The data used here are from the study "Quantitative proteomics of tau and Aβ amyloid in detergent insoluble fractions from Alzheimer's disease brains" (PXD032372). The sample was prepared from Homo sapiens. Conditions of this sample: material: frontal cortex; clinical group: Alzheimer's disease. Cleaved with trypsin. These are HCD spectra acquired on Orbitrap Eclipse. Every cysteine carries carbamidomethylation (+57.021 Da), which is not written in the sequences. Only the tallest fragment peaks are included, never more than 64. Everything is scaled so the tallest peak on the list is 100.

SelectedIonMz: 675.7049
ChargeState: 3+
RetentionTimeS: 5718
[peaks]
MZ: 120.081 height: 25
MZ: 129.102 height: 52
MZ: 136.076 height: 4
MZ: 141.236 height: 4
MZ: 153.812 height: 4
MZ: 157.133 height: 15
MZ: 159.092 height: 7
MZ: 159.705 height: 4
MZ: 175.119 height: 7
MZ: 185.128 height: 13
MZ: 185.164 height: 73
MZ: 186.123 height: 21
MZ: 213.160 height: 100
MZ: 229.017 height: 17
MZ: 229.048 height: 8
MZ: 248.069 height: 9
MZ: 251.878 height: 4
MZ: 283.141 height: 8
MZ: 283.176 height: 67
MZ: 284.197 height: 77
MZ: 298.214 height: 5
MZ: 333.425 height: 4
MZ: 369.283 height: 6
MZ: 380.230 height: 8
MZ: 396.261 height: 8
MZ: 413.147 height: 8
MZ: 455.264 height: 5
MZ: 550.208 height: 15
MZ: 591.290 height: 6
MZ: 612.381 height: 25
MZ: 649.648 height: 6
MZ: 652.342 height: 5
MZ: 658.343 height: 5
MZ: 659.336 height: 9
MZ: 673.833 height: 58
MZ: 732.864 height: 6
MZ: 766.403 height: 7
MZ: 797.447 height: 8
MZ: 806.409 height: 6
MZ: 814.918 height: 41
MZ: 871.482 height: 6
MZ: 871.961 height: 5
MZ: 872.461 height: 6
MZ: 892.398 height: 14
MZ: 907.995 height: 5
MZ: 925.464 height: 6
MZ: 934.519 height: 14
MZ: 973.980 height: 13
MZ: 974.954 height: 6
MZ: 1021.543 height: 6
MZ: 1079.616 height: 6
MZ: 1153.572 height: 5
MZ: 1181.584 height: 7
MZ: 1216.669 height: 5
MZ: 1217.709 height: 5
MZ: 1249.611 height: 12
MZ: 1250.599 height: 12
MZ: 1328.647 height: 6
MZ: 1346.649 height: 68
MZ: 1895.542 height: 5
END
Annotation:
  213.160 b2
  284.197 b3
  185.164 a2
  1346.649 y11
  283.176 internal PGK
  673.833 y11++
  814.918 y14++
  120.081 immonium F
  186.123 internal GK
  157.133 internal LA-CO
  550.208 y4
  892.398 y7
  185.128 internal LA
  1249.611 y10
  248.069 internal SC
  380.230 internal PGKP
  396.261 internal LPGK
  413.147 y3
  1328.647 y11-H2O
  806.409 y14-NH3++
  455.264 internal PPFL
  298.214 internal LAL
Leading candidate: VLALPGKPPFLTQLHSCF
Probability correct: 99%
Modifications: only the fixed ones
Chemical formula: C96H149N23O23S
Theoretical neutral mass: 2024.0917 Da
Taxon: Homo sapiens
Cleavage: one end was not made by the enzyme
Residues the ladder does not order: V1-L2, P5-K7, P9-L11, T12-L14, S16-F18